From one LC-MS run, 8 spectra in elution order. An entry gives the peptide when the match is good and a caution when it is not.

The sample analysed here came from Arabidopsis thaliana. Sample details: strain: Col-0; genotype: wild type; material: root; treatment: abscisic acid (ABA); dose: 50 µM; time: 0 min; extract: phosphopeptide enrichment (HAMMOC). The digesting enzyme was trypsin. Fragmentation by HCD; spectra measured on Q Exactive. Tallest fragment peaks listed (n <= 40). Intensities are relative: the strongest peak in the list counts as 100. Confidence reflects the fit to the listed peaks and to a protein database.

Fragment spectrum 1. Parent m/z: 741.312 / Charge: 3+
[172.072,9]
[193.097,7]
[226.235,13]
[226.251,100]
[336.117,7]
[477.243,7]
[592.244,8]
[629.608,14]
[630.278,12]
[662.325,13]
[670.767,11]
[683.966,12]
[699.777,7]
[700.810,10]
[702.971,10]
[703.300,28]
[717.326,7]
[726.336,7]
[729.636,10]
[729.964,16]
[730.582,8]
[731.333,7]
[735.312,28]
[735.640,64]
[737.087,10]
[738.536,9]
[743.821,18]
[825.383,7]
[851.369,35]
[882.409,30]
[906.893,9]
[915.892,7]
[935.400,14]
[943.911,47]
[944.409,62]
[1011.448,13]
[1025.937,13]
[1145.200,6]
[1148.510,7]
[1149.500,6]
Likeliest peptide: NGYGQ[Deamidated]SQSHNHEGYGQSQSR
Assignment confidence: 0.45
Other contenders: N[Deamidated]GYGQSQSHNHEGYGQSQSR [0.35]; NGYGQSQSHN[Deamidated]HEGYGQSQSR [0.10]
Same sequence; the site is what is uncertain.
Taxon: Arabidopsis thaliana
Neutral mass: 2220.914 Da
Annotated peaks, assuming the first:
[172.072,9] [b(2)]
[193.097,7] [unknown]
[226.235,13] [unknown]
[226.251,100] [unknown]
[336.117,7] [unknown]
[477.243,7] [y(4)]
[592.244,8] [unknown]
[629.608,14] [unknown]
[630.278,12] [unknown]
[662.325,13] [y(6)]
[670.767,11] [b(12)++]
[683.966,12] [unknown]
[699.777,7] [unknown]
[700.810,10] [unknown]
[702.971,10] [unknown]
[703.300,28] [y(19)+++]
[717.326,7] [unknown]
[726.336,7] [unknown]
[729.636,10] [unknown]
[729.964,16] [unknown]
[730.582,8] [unknown]
[731.333,7] [unknown]
[735.312,28] [precursor-H2O+++]
[735.640,64] [precursor-NH3+++]
[737.087,10] [unknown]
[738.536,9] [unknown]
[743.821,18] [y(13)++]
[825.383,7] [y(7)]
[851.369,35] [y(15)++]
[882.409,30] [y(8)]
[906.893,9] [y(16)-H2O++]
[915.892,7] [y(16)++]
[935.400,14] [y(17)-H2O++]
[943.911,47] [unknown]
[944.409,62] [y(17)++]
[1011.448,13] [y(9)]
[1025.937,13] [y(18)++]
[1145.200,6] [unknown]
[1148.510,7] [y(10)]
[1149.500,6] [unknown]

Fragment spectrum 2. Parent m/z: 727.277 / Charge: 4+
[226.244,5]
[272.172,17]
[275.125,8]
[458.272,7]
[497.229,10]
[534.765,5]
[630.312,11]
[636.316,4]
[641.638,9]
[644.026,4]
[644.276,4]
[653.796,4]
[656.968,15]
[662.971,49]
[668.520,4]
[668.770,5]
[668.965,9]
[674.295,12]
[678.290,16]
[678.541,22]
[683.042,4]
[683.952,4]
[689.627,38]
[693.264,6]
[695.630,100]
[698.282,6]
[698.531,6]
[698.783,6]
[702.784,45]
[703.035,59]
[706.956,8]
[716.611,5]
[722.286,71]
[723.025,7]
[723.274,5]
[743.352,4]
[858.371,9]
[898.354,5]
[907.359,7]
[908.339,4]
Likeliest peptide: no reliable match
Neutral mass: 2905.079 Da

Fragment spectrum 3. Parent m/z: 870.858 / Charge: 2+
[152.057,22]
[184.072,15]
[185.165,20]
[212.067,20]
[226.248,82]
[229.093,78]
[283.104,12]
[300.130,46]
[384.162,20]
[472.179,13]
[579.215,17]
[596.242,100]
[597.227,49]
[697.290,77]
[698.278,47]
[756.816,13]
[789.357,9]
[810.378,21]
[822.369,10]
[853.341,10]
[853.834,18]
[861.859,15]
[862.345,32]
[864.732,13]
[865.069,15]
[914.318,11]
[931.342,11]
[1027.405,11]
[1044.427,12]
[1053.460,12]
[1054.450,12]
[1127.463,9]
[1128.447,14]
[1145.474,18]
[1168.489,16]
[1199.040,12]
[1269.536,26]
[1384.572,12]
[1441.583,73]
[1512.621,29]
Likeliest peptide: NNAGDTN[Deamidated]NEITPDHNN
Assignment confidence: 0.90
Other contenders: NNAGDTNN[Deamidated]EITPDHNN [0.10]
Same sequence; the site is what is uncertain.
Modifications: deamidation on N7
Neutral mass: 1739.701 Da
Order not shown by the fragments: N8-E9, P12-D13, H14-N16
Annotated peaks, assuming the first:
[152.057,22] [unknown]
[184.072,15] [unknown]
[185.165,20] [unknown]
[212.067,20] [b(2)-NH3]
[226.248,82] [unknown]
[229.093,78] [b(2)]
[283.104,12] [b(3)-NH3]
[300.130,46] [b(3)]
[384.162,20] [y(3)]
[472.179,13] [b(5)]
[579.215,17] [y(5)-NH3]
[596.242,100] [y(5)]
[597.227,49] [unknown]
[697.290,77] [y(6)]
[698.278,47] [unknown]
[756.816,13] [y(14)++]
[789.357,9] [unknown]
[810.378,21] [y(7)]
[822.369,10] [unknown]
[853.341,10] [unknown]
[853.834,18] [unknown]
[861.859,15] [precursor-H2O++]
[862.345,32] [precursor-NH3++]
[864.732,13] [unknown]
[865.069,15] [unknown]
[914.318,11] [b(9)-NH3]
[931.342,11] [b(9)]
[1027.405,11] [b(10)-NH3]
[1044.427,12] [b(10)]
[1053.460,12] [y(9)]
[1054.450,12] [unknown]
[1127.463,9] [b(11)-H2O]
[1128.447,14] [b(11)-NH3]
[1145.474,18] [b(11)]
[1168.489,16] [y(10)]
[1199.040,12] [unknown]
[1269.536,26] [y(11)]
[1384.572,12] [y(12)]
[1441.583,73] [y(13)]
[1512.621,29] [y(14)]

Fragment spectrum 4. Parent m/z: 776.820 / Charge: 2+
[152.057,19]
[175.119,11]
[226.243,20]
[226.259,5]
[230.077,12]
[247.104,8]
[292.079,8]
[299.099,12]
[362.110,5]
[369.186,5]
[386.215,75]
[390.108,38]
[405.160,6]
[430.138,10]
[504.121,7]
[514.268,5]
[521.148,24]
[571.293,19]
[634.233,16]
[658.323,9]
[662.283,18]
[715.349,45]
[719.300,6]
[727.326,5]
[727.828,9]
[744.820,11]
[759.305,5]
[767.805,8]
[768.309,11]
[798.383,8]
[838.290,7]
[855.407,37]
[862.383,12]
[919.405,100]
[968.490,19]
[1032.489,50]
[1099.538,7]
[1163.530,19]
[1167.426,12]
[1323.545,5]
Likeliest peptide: N[Deamidated]NC[Carbamidomethyl]MLGM[Oxidation]GSGQPNR
Assignment confidence: 0.70
Other contenders: NN[Deamidated]C[Carbamidomethyl]MLGM[Oxidation]GSGQPNR [0.30]
Same sequence; the site is what is uncertain.
Neutral mass: 1551.625 Da
Annotated peaks, assuming the first:
[152.057,19] [unknown]
[175.119,11] [y(1)]
[226.243,20] [unknown]
[226.259,5] [unknown]
[230.077,12] [b(2)]
[247.104,8] [unknown]
[292.079,8] [int(C[Carbamidomethyl]M)]
[299.099,12] [unknown]
[362.110,5] [a(3)]
[369.186,5] [y(3)-NH3]
[386.215,75] [y(3)]
[390.108,38] [b(3)]
[405.160,6] [int(C[Carbamidomethyl]ML)]
[430.138,10] [unknown]
[504.121,7] [b(4)-NH3]
[514.268,5] [y(4)]
[521.148,24] [b(4)]
[571.293,19] [y(5)]
[634.233,16] [b(5)]
[658.323,9] [y(6)]
[662.283,18] [y(12)++]
[715.349,45] [y(7)]
[719.300,6] [y(13)++]
[727.326,5] [unknown]
[727.828,9] [unknown]
[744.820,11] [precursor-CH4SO++]
[759.305,5] [unknown]
[767.805,8] [precursor-H2O++]
[768.309,11] [precursor-NH3++]
[798.383,8] [y(8)-CH4SO]
[838.290,7] [b(7)]
[855.407,37] [y(9)-CH4SO]
[862.383,12] [y(8)]
[919.405,100] [y(9)]
[968.490,19] [y(10)-CH4SO]
[1032.489,50] [y(10)]
[1099.538,7] [unknown]
[1163.530,19] [y(11)]
[1167.426,12] [b(11)]
[1323.545,5] [unknown]

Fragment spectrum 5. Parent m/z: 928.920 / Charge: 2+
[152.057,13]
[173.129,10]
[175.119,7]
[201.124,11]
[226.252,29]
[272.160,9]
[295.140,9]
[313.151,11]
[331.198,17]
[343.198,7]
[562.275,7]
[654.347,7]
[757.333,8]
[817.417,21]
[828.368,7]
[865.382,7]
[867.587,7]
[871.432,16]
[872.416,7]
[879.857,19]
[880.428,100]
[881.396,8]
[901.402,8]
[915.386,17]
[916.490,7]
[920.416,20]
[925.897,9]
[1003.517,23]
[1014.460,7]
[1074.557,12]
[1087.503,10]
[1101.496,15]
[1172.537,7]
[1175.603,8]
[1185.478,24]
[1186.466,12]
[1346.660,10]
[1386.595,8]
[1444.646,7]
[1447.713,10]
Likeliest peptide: TVAAETVN[Deamidated]GS[Phospho]SNVNTPSK
Assignment confidence: 0.35
Other contenders: TVAAETVNGS[Phospho]SN[Deamidated]VNTPSK [0.10]; TVAAETVNGS[Phospho]SNVN[Deamidated]TPSK [0.10]
Neutral mass: 1855.825 Da
Annotated peaks, assuming the first:
[152.057,13] [unknown]
[173.129,10] [a(2)]
[175.119,7] [unknown]
[201.124,11] [b(2)]
[226.252,29] [unknown]
[272.160,9] [b(3)]
[295.140,9] [int(NTP-H2O)]
[313.151,11] [int(NTP)]
[331.198,17] [y(3)]
[343.198,7] [b(4)]
[562.275,7] [unknown]
[654.347,7] [b(7)-H2O]
[757.333,8] [unknown]
[817.417,21] [unknown]
[828.368,7] [unknown]
[865.382,7] [unknown]
[867.587,7] [unknown]
[871.432,16] [unknown]
[872.416,7] [unknown]
[879.857,19] [unknown]
[880.428,100] [unknown]
[881.396,8] [unknown]
[901.402,8] [unknown]
[915.386,17] [unknown]
[916.490,7] [unknown]
[920.416,20] [unknown]
[925.897,9] [unknown]
[1003.517,23] [unknown]
[1014.460,7] [unknown]
[1074.557,12] [unknown]
[1087.503,10] [y(11)-H3PO4]
[1101.496,15] [unknown]
[1172.537,7] [unknown]
[1175.603,8] [unknown]
[1185.478,24] [y(11)]
[1186.466,12] [unknown]
[1346.660,10] [unknown]
[1386.595,8] [unknown]
[1444.646,7] [unknown]
[1447.713,10] [unknown]

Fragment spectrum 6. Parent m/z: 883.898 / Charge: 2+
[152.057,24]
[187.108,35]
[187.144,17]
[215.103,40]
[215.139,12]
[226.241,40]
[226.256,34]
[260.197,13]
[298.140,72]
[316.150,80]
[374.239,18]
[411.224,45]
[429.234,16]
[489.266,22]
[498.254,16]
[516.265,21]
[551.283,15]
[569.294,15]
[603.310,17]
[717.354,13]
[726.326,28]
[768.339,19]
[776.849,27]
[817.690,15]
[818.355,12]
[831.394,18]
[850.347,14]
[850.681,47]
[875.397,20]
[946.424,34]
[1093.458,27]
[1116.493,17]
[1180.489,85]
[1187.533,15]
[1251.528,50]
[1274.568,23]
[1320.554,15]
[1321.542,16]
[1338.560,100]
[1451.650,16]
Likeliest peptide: DVTLSASM[Oxidation]DNNNN[Deamidated]NIK
Assignment confidence: 0.85
Other contenders: DVTLSASM[Oxidation]DNNNNN[Deamidated]IK [0.10]
Same sequence; the site is what is uncertain.
Modifications: oxidation on M8 and deamidation on N13
Taxon: Arabidopsis thaliana
Neutral mass: 1765.781 Da
Order not shown by the fragments: D1-V2, I15-K16
Annotated peaks, assuming the first:
[152.057,24] [unknown]
[187.108,35] [a(2)]
[187.144,17] [int(TL-CO)]
[215.103,40] [b(2)]
[215.139,12] [int(TL)]
[226.241,40] [unknown]
[226.256,34] [unknown]
[260.197,13] [y(2)]
[298.140,72] [b(3)-H2O]
[316.150,80] [b(3)]
[374.239,18] [y(3)]
[411.224,45] [b(4)-H2O]
[429.234,16] [b(4)]
[489.266,22] [y(4)]
[498.254,16] [b(5)-H2O]
[516.265,21] [b(5)]
[551.283,15] [unknown]
[569.294,15] [b(6)-H2O]
[603.310,17] [y(5)]
[717.354,13] [y(6)]
[726.326,28] [y(13)++]
[768.339,19] [y(14)-NH3++]
[776.849,27] [y(14)++]
[817.690,15] [unknown]
[818.355,12] [unknown]
[831.394,18] [y(7)]
[850.347,14] [unknown]
[850.681,47] [unknown]
[875.397,20] [unknown]
[946.424,34] [y(8)]
[1093.458,27] [y(9)]
[1116.493,17] [y(10)-CH4SO]
[1180.489,85] [y(10)]
[1187.533,15] [y(11)-CH4SO]
[1251.528,50] [y(11)]
[1274.568,23] [y(12)-CH4SO]
[1320.554,15] [y(12)-H2O]
[1321.542,16] [y(12)-NH3]
[1338.560,100] [y(12)]
[1451.650,16] [y(13)]

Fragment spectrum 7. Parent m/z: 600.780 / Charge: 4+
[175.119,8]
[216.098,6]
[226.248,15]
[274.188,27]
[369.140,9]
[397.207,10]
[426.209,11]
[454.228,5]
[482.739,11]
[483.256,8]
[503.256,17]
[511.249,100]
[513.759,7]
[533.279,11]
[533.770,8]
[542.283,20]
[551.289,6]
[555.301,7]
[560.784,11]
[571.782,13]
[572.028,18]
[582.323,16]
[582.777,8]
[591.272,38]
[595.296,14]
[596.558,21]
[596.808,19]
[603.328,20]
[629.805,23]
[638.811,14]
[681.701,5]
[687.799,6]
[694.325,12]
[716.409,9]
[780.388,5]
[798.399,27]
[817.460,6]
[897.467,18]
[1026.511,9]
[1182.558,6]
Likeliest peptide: VPASQVSEVESS[Phospho]VGGGSAHHVGSR
Assignment confidence: 0.85
Other contenders: VPASQVSEVES[Phospho]SVGGGSAHHVGSR [0.10]
Same sequence; the site is what is uncertain.
Modifications: phosphorylation on S12
Neutral mass: 2399.091 Da
Order not shown by the fragments: V1-Q5, S7-E8, S11-S12, G16-H19, H20-S23
Annotated peaks, assuming the first:
[175.119,8] [y(1)]
[216.098,6] [int(SQ)]
[226.248,15] [unknown]
[274.188,27] [unknown]
[369.140,9] [unknown]
[397.207,10] [unknown]
[426.209,11] [unknown]
[454.228,5] [y(9)++]
[482.739,11] [y(10)++]
[483.256,8] [b(5)]
[503.256,17] [unknown]
[511.249,100] [y(11)++]
[513.759,7] [unknown]
[533.279,11] [unknown]
[533.770,8] [unknown]
[542.283,20] [unknown]
[551.289,6] [unknown]
[555.301,7] [y(5)]
[560.784,11] [y(12)++]
[571.782,13] [unknown]
[572.028,18] [unknown]
[582.323,16] [b(6)]
[582.777,8] [unknown]
[591.272,38] [unknown]
[595.296,14] [y(13)-H3PO4++]
[596.558,21] [unknown]
[596.808,19] [unknown]
[603.328,20] [unknown]
[629.805,23] [unknown]
[638.811,14] [y(14)-H3PO4++]
[681.701,5] [unknown]
[687.799,6] [y(14)++]
[694.325,12] [unknown]
[716.409,9] [unknown]
[780.388,5] [b(8)-H2O]
[798.399,27] [b(8)]
[817.460,6] [unknown]
[897.467,18] [b(9)]
[1026.511,9] [b(10)]
[1182.558,6] [b(12)-H3PO4]

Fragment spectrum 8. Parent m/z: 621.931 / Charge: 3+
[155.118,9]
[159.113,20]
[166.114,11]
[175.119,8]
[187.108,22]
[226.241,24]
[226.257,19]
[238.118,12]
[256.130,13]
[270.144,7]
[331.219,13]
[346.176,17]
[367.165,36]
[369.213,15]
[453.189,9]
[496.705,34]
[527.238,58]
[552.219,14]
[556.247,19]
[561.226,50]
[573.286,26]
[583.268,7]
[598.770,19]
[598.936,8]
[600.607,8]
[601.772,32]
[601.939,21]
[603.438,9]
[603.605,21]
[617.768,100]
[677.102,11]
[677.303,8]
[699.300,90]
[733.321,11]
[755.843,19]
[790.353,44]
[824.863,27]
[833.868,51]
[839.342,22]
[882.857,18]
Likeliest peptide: VSS[Phospho]LYIESGN[Deamidated]GDDDRR
Assignment confidence: 0.75
Neutral mass: 1862.771 Da
Annotated peaks:
[155.118,9] [unknown]
[159.113,20] [a(2)]
[166.114,11] [y(2)++]
[175.119,8] [y(1)]
[187.108,22] [b(2)]
[226.241,24] [unknown]
[226.257,19] [unknown]
[238.118,12] [unknown]
[256.130,13] [b(3)-H3PO4]
[270.144,7] [unknown]
[331.219,13] [y(2)]
[346.176,17] [unknown]
[367.165,36] [y(6)++]
[369.213,15] [b(4)-H3PO4]
[453.189,9] [y(8)++]
[496.705,34] [y(9)++]
[527.238,58] [unknown]
[552.219,14] [y(10)-H2O++]
[556.247,19] [unknown]
[561.226,50] [y(10)++]
[573.286,26] [unknown]
[583.268,7] [unknown]
[598.770,19] [unknown]
[598.936,8] [unknown]
[600.607,8] [unknown]
[601.772,32] [unknown]
[601.939,21] [unknown]
[603.438,9] [unknown]
[603.605,21] [unknown]
[617.768,100] [y(11)++]
[677.102,11] [unknown]
[677.303,8] [unknown]
[699.300,90] [y(12)++]
[733.321,11] [y(6)]
[755.843,19] [y(13)++]
[790.353,44] [y(14)-H3PO4++]
[824.863,27] [unknown]
[833.868,51] [y(15)-H3PO4++]
[839.342,22] [y(14)++]
[882.857,18] [y(15)++]